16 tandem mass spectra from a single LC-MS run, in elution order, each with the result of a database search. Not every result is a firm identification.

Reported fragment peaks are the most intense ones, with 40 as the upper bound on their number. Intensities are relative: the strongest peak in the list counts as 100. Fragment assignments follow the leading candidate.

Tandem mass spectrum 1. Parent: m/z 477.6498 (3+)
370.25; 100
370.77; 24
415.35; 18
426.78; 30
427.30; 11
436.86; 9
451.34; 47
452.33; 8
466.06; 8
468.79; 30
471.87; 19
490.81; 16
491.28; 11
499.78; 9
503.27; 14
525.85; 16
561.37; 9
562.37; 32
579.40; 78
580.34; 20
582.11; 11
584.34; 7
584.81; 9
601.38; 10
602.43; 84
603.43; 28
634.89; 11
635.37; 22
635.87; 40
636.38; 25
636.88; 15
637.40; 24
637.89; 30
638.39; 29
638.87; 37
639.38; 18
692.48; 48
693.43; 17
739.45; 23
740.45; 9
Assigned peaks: b4^2+ = 370.25, y4^2+ = 415.35, b5^2+ = 426.78, y1 = 451.34, y1 13C = 452.33, p-H2O^3+ = 471.87, b6^2+ = 490.81, b2 = 503.27, y2-H2O = 561.37, y2-NH3 = 562.37, y2 = 579.40, y2 13C = 580.34, b3-H2O = 584.34, b3 = 602.43, b3 13C = 603.43, y3 = 692.48, y3 13C = 693.43, b4 = 739.45, b4 13C = 740.45
Call: [TMTpro]-VVVHLQK[TMTpro]
Confidence: 99%
Precursor mass error: +0.7 ppm

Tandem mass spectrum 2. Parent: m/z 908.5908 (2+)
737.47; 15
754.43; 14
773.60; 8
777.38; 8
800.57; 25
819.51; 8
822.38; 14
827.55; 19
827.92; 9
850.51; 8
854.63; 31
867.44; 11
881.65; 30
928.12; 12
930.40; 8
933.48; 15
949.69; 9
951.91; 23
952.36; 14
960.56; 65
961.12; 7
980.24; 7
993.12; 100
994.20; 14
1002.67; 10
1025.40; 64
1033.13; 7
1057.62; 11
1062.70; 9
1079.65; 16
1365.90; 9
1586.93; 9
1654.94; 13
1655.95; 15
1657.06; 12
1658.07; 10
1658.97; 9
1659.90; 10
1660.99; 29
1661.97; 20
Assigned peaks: b1 = 737.47, y4 = 754.43, a2 = 822.38, b2 = 850.51, y5 = 867.44, b3 = 949.69, b4 = 1062.70, y7 = 1079.65, b7 = 1365.90
Call: [TMTpro]-K[TMTpro]LVLSSEK[TMTpro]
Confidence: 90%
Precursor mass error: +1.1 ppm

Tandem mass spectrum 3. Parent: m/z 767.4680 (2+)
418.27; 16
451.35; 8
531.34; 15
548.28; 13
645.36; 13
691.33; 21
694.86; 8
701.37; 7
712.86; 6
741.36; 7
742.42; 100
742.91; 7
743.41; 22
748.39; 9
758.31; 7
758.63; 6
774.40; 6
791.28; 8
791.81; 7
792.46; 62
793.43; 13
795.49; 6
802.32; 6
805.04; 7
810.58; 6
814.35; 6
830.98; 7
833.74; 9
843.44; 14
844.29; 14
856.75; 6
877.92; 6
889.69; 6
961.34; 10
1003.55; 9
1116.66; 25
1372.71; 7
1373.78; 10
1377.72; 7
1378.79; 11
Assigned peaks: b1 = 418.27, y1 = 451.35, b2 = 531.34, y2 = 548.28, y3 = 645.36, b3 = 691.33, y4 = 742.42, p-H2O^2+ = 758.63, b4-H2O = 774.40, b4 = 792.46, b4 13C = 793.43, y5 = 843.44, y6 = 1003.55, y7 = 1116.66
Call: [TMTpro]-ILC[Carbamidomethyl]TPPPK[TMTpro]
Confidence: 99%
Precursor mass error: -2.0 ppm

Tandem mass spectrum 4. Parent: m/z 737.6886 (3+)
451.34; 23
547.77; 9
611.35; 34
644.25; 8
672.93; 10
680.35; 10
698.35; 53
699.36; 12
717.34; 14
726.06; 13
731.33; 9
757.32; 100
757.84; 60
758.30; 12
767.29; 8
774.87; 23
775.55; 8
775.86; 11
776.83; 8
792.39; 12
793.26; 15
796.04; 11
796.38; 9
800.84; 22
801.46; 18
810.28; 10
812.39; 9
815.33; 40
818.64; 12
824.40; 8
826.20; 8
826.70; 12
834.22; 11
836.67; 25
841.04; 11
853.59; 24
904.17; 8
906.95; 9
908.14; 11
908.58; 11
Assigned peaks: y1 = 451.34, y2 = 611.35, y3-H2O = 680.35, y3 = 698.35, y3 13C = 699.36, b9^2+ = 757.32, b10^2+ = 800.84
Call: [TMTpro]-FYC[Carbamidomethyl]SC[Carbamidomethyl]YTNLSC[Carbamidomethyl]K[TMTpro]
Confidence: 90%
Precursor mass error: -0.7 ppm

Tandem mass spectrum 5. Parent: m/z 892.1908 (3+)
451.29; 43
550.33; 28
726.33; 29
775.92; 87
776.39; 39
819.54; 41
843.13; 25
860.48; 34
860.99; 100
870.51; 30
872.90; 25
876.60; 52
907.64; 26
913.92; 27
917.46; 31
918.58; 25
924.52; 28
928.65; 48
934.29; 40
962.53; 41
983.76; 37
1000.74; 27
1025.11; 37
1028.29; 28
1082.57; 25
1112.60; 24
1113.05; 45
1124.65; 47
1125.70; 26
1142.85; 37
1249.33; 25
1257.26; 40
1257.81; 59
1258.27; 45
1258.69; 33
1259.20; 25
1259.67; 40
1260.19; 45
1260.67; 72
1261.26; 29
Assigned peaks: y1 = 451.29, y2 = 550.33, b7^2+ = 726.33, b8^2+ = 775.92, b9^2+ = 819.54, y5-NH3 = 907.64, y5 = 924.52, b14^2+ = 1113.05, y7 = 1124.65, y7 13C = 1125.70
Call: [TMTpro]-EELTK[TMTpro]NQVSLTC[Carbamidomethyl]LVK[TMTpro]
Confidence: 90%
Precursor mass error: -1.9 ppm

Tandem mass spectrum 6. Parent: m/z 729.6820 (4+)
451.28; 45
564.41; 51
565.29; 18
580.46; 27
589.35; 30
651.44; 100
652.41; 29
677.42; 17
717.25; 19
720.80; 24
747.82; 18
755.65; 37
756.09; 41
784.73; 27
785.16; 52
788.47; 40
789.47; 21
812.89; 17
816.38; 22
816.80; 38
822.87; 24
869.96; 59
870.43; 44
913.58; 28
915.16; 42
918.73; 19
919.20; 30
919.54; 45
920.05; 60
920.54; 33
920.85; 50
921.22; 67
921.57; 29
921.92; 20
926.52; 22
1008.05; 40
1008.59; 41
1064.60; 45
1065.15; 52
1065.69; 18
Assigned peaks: y1 = 451.28, y2 = 564.41, y2 13C = 565.29, y7^2+ = 589.35, y3 = 651.44, y3 13C = 652.41, a4 = 677.42, b9^2+ = 747.82, b15^3+ = 756.09, y4 = 788.47, y4 13C = 789.47, b10^2+ = 812.89, b11^2+ = 869.96, b12^2+ = 926.52, b13^2+ = 1008.05, y6 = 1064.60
Call: [TMTpro]-LSSLQAGTK[TMTpro]EDLYLHSLK[TMTpro]
Confidence: 99%
Precursor mass error: +1.4 ppm

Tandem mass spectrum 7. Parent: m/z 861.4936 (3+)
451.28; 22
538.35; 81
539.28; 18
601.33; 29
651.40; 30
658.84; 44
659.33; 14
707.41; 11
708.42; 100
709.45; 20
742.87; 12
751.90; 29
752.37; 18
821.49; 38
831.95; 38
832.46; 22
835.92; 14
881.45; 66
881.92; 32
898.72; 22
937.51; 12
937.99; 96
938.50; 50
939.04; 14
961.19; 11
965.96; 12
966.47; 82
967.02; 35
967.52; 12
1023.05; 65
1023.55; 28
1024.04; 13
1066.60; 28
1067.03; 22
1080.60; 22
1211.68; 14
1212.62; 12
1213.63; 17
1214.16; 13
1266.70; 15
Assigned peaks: y1 = 451.28, y2 = 538.35, y2 13C = 539.28, b5^2+ = 601.33, y3 = 651.40, b6^2+ = 658.84, y4 = 708.42, b8-H2O^2+ = 742.87, b8^2+ = 751.90, y5 = 821.49, b9^2+ = 831.95, b10^2+ = 881.45, b11^2+ = 937.99, b12^2+ = 966.47, b13^2+ = 1023.05, b14^2+ = 1066.60, y7 = 1080.60, y9 = 1266.70
Call: [TMTpro]-K[TMTpro]FTTDDSVC[Carbamidomethyl]VLGISK[TMTpro]
Confidence: 99%
Precursor mass error: -0.7 ppm

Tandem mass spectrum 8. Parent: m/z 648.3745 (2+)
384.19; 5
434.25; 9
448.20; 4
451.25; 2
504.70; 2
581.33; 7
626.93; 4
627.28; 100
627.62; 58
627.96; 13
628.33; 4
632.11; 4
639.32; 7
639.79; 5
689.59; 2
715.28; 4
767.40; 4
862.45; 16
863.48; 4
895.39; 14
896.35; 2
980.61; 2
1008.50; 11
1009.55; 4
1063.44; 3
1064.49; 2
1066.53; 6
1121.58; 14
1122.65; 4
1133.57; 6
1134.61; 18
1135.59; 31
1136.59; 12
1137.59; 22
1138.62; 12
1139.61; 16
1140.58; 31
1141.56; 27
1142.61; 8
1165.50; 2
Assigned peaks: y3-NH3 = 384.19, b1 = 434.25, b2 = 581.33, p-H2O^2+ = 639.32, y5 = 715.28, b3 = 767.40, y6 = 862.45, y6 13C = 863.48, b4 = 895.39, b4 13C = 896.35, a5 = 980.61, b5 = 1008.50, b5 13C = 1009.55, b6 = 1121.58, b6 13C = 1122.65
Call: [TMTpro]-EFWQLLR
Confidence: 90%
Precursor mass error: -1.1 ppm

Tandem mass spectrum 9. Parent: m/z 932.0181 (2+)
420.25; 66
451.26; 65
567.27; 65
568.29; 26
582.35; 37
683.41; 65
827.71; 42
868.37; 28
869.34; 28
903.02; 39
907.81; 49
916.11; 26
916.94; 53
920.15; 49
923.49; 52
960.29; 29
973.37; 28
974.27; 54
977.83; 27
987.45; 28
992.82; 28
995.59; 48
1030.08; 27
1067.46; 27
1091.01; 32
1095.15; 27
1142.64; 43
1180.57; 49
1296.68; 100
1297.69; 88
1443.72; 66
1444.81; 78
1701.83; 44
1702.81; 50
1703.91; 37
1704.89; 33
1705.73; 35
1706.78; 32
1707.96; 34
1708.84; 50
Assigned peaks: b1 = 420.25, y1 = 451.26, b2 = 567.27, b2 13C = 568.29, y2 = 582.35, y3 = 683.41, b5 = 868.37, y6 = 995.59, b7 = 1067.46, y7 = 1142.64, b8 = 1180.57, y9 = 1296.68, y9 13C = 1297.69, y10 = 1443.72
Call: [TMTpro]-DFPGFAQLTMK[TMTpro]
Confidence: 99%
Precursor mass error: -2.2 ppm

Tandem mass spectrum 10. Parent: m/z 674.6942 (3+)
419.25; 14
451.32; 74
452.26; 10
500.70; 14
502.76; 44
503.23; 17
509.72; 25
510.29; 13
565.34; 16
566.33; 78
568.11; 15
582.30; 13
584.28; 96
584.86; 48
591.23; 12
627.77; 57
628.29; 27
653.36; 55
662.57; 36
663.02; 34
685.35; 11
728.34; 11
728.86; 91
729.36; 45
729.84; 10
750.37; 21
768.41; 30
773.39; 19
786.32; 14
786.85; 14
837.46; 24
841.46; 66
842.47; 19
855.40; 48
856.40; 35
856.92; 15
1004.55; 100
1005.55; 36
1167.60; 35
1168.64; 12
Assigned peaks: y5-H2O^2+ = 419.25, y1 = 451.32, y1 13C = 452.26, y6-H2O^2+ = 500.70, b5^2+ = 502.76, y6^2+ = 509.72, b2 = 565.34, y2 = 566.33, y7-H2O^2+ = 582.30, b6^2+ = 584.28, y7^2+ = 591.23, b7^2+ = 627.77, y3 = 653.36, b8^2+ = 685.35, b9^2+ = 728.86, y4-H2O = 750.37, y4 = 768.41, b10^2+ = 786.85, b4 = 841.46, b4 13C = 842.47, y5 = 855.40, b5 = 1004.55, b5 13C = 1005.55, b6 = 1167.60, b6 13C = 1168.64
Call: [TMTpro]-LFLYYYSDSDK[TMTpro]
Confidence: 99%
Precursor mass error: -1.7 ppm

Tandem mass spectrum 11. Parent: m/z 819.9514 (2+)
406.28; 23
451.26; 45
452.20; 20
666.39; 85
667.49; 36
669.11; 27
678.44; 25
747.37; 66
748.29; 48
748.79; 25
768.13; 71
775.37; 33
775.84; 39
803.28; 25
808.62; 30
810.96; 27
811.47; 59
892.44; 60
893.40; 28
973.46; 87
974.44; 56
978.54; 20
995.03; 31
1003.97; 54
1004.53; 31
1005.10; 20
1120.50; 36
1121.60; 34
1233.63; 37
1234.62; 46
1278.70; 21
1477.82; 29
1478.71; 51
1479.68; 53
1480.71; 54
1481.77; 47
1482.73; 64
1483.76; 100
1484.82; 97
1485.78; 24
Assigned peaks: b1 = 406.28, b3 = 666.39, b3 13C = 667.49, y5 = 747.37, p-H2O^2+ = 810.96, b5 = 892.44, b5 13C = 893.40, y7 = 973.46, y7 13C = 974.44, y8 = 1120.50, y9 = 1233.63, b8 = 1278.70
Call: [TMTpro]-TLFPESWLWR
Confidence: 99%
Precursor mass error: -0.5 ppm

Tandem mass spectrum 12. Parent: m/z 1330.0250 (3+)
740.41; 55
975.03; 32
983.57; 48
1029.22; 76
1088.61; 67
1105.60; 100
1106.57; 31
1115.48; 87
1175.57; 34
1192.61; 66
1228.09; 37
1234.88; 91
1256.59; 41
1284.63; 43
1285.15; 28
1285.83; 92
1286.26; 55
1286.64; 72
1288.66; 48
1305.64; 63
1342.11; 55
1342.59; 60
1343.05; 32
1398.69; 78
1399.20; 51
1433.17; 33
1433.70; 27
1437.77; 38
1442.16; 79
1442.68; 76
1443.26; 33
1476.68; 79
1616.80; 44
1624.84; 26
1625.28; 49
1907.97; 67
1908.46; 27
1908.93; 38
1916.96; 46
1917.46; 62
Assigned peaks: b4 = 740.41, y7 = 1105.60, y7 13C = 1106.57, b7 = 1115.48, y8 = 1192.61, b16^2+ = 1228.09, y17^2+ = 1256.59, b17^2+ = 1284.63, b26^3+ = 1286.26, y9 = 1305.64, b18^2+ = 1342.59, b19^2+ = 1398.69, b20-NH3^2+ or b20-H2O^2+ = 1433.70, y20^2+ = 1437.77, b20^2+ = 1442.16, b10 = 1476.68, y23^2+ = 1625.28, b14 = 1907.97
Call: [TMTpro]-ANSYPYDFVDC[Carbamidomethyl]SAIDK[TMTpro]LDLSPWASVK[TMTpro]N
Confidence: 90%
Precursor mass error: -0.4 ppm

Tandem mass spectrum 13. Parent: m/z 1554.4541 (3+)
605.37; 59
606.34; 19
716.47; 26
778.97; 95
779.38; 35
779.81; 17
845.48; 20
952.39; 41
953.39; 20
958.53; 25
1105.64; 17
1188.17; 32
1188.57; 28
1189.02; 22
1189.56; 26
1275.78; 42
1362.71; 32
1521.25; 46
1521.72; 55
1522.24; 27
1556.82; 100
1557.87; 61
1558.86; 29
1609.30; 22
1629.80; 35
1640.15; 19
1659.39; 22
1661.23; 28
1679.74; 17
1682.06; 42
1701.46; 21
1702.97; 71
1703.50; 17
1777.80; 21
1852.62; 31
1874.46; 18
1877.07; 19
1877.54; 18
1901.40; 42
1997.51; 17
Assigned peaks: y3 = 605.37, y3 13C = 606.34, y4-NH3 = 716.47, y12^2+ = 778.97, b6 = 845.48, b7 = 958.53, b8 = 1105.64, y9 = 1275.78, y10 = 1362.71, y12 = 1556.82, y12 13C = 1557.87, b31^2+ = 1777.80, y31^2+ = 1852.62
Call: [TMTpro]-SPVSGILFNDEM[Oxidation]DDFSSPSITNQFGVPPSPANFIQPGK[TMTpro]
Confidence: 60%

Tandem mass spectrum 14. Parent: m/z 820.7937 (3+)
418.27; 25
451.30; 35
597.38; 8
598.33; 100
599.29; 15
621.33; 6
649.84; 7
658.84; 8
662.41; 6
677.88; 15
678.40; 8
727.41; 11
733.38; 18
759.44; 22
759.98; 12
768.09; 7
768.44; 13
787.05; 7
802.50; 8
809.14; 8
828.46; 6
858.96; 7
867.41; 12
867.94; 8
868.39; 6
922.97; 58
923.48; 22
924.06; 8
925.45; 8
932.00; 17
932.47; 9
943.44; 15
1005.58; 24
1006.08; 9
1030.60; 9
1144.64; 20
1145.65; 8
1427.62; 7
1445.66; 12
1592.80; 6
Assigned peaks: b1 = 418.27, y1 = 451.30, y2 = 598.33, y2 13C = 599.29, b9^2+ = 621.33, y8-H2O^2+ = 649.84, y8^2+ = 658.84, b3 = 662.41, b10^2+ = 677.88, y3 = 727.41, b4 = 733.38, b11^2+ = 759.44, b5-H2O = 802.50, y4 = 828.46, b13^2+ = 867.41, b14-H2O^2+ = 922.97, y5-H2O = 925.45, b14^2+ = 932.00, y5 = 943.44, b15^2+ = 1005.58, b7 = 1030.60, b8 = 1144.64, b8 13C = 1145.65
Call: [TMTpro]-LPFASPINPLYDTEFK[TMTpro]
Confidence: 99%
Precursor mass error: -0.2 ppm

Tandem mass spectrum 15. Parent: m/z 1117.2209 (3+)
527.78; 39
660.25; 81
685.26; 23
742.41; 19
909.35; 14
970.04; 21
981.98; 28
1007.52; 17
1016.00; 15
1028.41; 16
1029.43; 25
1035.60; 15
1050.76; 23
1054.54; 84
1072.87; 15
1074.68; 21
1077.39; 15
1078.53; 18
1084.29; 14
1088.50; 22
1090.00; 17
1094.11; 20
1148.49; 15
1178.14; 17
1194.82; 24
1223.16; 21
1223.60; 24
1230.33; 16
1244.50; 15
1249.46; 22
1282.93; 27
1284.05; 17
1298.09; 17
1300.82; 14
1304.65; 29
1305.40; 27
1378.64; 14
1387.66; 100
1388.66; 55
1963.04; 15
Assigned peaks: y9^2+ = 527.78, y5 = 660.25, y6-NH3 = 742.41, y18^2+ = 981.98, y9 = 1054.54, b18^2+ = 1148.49, b9 = 1387.66, b9 13C = 1388.66, y18 = 1963.04
Call: [TMTpro]-MPMWSSYTVPQLGDTSPLPPTVPDC[Carbamidomethyl]LR
Confidence: 60%

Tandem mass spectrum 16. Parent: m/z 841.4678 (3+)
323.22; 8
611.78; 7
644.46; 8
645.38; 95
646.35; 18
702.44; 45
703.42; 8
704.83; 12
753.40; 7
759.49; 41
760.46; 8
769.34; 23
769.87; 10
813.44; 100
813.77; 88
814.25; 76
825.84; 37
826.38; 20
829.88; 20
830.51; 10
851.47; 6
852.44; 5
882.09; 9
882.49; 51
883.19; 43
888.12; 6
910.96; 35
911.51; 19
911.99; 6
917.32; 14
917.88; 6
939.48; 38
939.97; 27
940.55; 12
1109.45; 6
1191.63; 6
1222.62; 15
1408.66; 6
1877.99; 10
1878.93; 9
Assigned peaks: y3^2+ = 323.22, b8^2+ = 611.78, y3 = 645.38, y3 13C = 646.35, y4 = 702.44, b9^2+ = 704.83, y5 = 759.49, b10^2+ = 769.34, b11^2+ = 825.84, b12^2+ = 882.49, b13^2+ = 910.96, b14^2+ = 939.48, b7 = 1109.45, b8 = 1222.62, b9 = 1408.66, b14 = 1877.99, b14 13C = 1878.93
Call: [TMTpro]-VSNDNQFLWELIGGPPK[TMTpro]
Confidence: 90%
Precursor mass error: -0.4 ppm

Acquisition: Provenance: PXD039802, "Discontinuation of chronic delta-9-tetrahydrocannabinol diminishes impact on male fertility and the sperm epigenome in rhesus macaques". This one is from Macaca mulatta. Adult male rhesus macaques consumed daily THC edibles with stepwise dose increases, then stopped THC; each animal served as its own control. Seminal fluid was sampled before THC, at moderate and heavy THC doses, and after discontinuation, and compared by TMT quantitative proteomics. Sample conditions: run type: fraction series; material: seminal fluid; mixed conditions: pre-THC, moderate THC, heavy THC and post-discontinuation samples plus pooled reference. enzyme=trypsin. Measurements were performed with Orbitrap Fusion as the instrument. Fragment tolerance: 0.5 m/z.